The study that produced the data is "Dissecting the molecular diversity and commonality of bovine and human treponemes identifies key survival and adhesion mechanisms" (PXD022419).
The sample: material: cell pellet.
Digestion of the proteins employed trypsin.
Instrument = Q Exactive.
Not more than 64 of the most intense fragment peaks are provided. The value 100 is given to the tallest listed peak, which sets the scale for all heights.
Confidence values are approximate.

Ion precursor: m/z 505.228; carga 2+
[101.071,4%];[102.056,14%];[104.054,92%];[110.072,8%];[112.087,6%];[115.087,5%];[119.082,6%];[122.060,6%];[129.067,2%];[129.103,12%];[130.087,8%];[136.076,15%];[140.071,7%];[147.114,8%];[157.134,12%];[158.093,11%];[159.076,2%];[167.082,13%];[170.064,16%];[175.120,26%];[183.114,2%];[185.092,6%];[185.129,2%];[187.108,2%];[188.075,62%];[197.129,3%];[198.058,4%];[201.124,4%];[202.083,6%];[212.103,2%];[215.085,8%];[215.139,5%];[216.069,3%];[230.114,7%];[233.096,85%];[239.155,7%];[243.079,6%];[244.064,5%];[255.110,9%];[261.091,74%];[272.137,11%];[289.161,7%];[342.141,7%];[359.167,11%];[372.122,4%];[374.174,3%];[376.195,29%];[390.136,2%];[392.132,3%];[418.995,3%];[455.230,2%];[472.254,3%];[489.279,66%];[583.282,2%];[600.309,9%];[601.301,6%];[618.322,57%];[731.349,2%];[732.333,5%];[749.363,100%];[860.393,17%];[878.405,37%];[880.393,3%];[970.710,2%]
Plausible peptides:
#1 MEMELSNR [0.99]
Calculated mass: 1008.4369 Da | Backbone bonds with an ion: 7 of 7 | Source protein: Uncharacterized protein (FUT82_14460, A0A0B7GZG6) | Observed mass: 1008.441 Da | Residues the ladder does not order: none
Marked peaks: 102.056 Imm-E, 104.054 Imm-M, 112.087 Imm-R-NH3, 158.093 y1-NH3, 175.120 y1, 183.114 int. LS-H2O, 201.124 int. LS, 202.083 int. SN, 233.096 a2, 243.079 b2-H2O, 261.091 b2, 272.137 y2-NH3, 289.161 y2, 359.167 y3-NH3, 372.122 int. EME-H2O, 374.174 int. MEL, 376.195 y3, 390.136 int. EME, 392.132 b3, 472.254 y4-NH3, 489.279 y4, 600.309 y5-H2O, 601.301 y5-NH3, 618.322 y5, 731.349 y6-H2O, 732.333 y6-NH3, 749.363 y6, 860.393 y7-H2O, 878.405 y7